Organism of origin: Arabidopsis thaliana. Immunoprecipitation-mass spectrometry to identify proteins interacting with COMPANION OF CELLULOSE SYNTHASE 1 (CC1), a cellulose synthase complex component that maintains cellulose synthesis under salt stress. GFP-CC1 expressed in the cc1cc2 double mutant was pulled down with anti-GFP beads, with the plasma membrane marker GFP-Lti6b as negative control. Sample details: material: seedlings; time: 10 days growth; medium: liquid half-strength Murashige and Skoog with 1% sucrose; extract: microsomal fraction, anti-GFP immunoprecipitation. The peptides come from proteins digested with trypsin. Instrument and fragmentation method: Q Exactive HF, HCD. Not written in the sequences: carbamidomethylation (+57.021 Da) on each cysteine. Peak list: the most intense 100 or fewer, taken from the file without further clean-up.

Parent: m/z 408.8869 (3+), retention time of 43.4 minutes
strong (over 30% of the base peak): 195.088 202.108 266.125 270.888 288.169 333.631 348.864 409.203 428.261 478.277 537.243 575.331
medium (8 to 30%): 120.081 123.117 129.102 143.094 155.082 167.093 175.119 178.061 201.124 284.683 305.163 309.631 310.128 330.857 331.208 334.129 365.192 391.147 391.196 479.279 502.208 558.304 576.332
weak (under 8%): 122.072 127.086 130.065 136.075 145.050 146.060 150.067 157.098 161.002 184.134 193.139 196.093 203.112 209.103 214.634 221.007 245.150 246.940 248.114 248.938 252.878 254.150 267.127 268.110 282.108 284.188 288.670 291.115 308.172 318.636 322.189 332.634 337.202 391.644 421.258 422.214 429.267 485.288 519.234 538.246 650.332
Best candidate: GHAVGDIPGVRF (99%)
Mods: none; Elemental formula: C55H85N17O15; Precursor mass error: -1.8 ppm; Precursor neutral mass: 1223.639 Da; Order not fixed by the main ion series: G1-H2, R11-F12
Annotation:
  120.081 F immonium
  127.086 int(PG-CO)
  129.102 int(VG-CO)
  155.082 int(PG)
  157.098 int(VG)
  167.093 a2
  195.088 b2
  196.093 b2 M+1
  209.103 int(HA)
  248.114 b3-H2O
  254.150 int(PGV)
  266.125 b3
  267.127 b3 M+1
  288.169 y5++
  288.670 y5++ M+1
  305.163 y2-NH3
  308.172 int(HAV)
  322.189 y2
  365.192 b4
  421.258 y3
  422.214 b5
  478.277 y4
  479.279 y4 M+1
  519.234 b6-H2O
  537.243 b6
  538.246 b6 M+1
  558.304 y5-NH3
  575.331 y5
  576.332 y5 M+1
  650.332 b7